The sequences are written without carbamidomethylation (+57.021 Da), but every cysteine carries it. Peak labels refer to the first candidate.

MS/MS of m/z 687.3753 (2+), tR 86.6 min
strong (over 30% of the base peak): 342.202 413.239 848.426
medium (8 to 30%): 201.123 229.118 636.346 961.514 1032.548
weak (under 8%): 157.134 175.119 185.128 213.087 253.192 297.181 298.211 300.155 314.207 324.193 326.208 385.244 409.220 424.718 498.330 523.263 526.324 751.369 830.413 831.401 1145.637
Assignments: IA-CO internal at 157.13 | y1 at 175.12 | IA internal at 185.13 | a2 at 201.12 | PD internal at 213.09 | b2 at 229.12 | IIA internal at 298.21 | a3 at 314.21 | b3-H2O at 324.19 | b3 at 342.20 | a4 at 385.24 | y3 at 409.22 | b4 at 413.24 | y7 2+ at 424.72 | a5 at 498.33 | y4 at 523.26 | b5 at 526.32 | y5 at 636.35 | y6 at 751.37 | y7-H2O at 830.41 | y7-NH3 at 831.40 | y7 at 848.43 | y8 at 961.51 | y9 at 1032.55 | y10 at 1145.64
Best match: DIIAIPDLNSFR, 0.99
Modifications: none
Bonds covered: 9 of 11
From protein: Glutamine synthetase (SMACR_05987, A0A8S8ZW67)
Position in protein: 65-76
Neutral mass: 1372.736 Da

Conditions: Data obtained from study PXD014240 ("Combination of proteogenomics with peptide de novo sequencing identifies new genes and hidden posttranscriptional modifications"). Organism(s): Sordaria macrospora. Sample details: strain: R19027 (wild type); genotype: wild type; genome: PRJNA391581; material: mycelium; time: 7 days; medium: BMM liquid medium; method: trypsin digestion, pH 8. Proteins were cut into peptides with trypsin.